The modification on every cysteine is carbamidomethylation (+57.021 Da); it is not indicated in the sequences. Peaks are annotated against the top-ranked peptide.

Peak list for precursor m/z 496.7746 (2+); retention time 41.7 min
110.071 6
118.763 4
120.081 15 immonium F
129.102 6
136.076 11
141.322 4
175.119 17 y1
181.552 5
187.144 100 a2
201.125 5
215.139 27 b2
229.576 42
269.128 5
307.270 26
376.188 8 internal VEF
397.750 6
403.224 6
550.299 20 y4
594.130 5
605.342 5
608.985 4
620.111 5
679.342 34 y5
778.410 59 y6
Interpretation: TLVEFVER
ID confidence: very strong
Monoisotopic mass: 991.5338 Da
Mass error: +0.8 ppm
Backbone bonds with an ion: 4 of 7
Stretches of unproven order: T1-L2, F5-E7

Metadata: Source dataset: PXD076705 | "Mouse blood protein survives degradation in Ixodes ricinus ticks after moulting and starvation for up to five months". In terms of species, the sample is from Ixodes ricinus. Sample details: material: whole tick protein extract (pooled ticks). Cleavage enzyme: trypsin. Instrument and fragmentation method: Q Exactive HF, HCD.